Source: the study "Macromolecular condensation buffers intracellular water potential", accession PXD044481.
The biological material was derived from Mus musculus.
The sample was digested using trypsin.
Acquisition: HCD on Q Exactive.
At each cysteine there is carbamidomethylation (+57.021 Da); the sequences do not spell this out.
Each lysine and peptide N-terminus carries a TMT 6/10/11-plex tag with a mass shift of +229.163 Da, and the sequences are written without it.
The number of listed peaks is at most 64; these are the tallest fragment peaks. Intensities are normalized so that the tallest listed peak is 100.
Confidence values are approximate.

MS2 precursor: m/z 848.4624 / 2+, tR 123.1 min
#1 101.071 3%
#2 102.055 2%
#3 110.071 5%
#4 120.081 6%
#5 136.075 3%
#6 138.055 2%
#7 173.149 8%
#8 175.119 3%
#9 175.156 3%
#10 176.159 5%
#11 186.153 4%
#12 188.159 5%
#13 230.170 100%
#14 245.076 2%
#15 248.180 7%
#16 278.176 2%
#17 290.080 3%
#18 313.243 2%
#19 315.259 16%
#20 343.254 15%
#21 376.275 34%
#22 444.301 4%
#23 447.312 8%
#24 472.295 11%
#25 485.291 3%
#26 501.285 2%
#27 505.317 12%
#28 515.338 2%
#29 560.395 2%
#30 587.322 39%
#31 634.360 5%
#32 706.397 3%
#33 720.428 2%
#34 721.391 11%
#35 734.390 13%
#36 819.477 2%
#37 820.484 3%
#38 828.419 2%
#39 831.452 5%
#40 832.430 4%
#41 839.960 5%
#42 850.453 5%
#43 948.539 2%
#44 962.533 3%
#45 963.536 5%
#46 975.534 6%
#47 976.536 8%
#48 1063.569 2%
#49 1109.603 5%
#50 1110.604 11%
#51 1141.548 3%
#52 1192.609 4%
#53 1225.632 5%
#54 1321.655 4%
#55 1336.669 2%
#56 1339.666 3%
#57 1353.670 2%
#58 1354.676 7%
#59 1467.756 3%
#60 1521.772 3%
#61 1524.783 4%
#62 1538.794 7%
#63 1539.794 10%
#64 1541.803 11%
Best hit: IEDFLQSEEK
Probability: 0.99
Mods: only the fixed ones; Chemical formula: C70[13C]8H124N14[15N]2O25; Precursor error: -1.8 ppm; Bond coverage: 8 of 9; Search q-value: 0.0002; From protein: Poly(A)-specific ribonuclease PARN (Parn, Q8VDG3); Taxon: Mus musculus; Precursor neutral mass: 1694.910 Da; Order not shown by the fragments: L5-Q6
Ion assignments:
101.071  Q immonium
102.055  E immonium
120.081  F immonium
230.170  cleaved tag
245.076  ED internal
315.259  a1
343.254  b1
376.275  y1
444.301  a2
472.295  b2
505.317  y2
587.322  b3
634.360  y3
706.397  a4
721.391  y4
734.390  b4
832.430  y5-NH3
962.533  y6
975.534  b6
1109.603  y7
1353.670  y9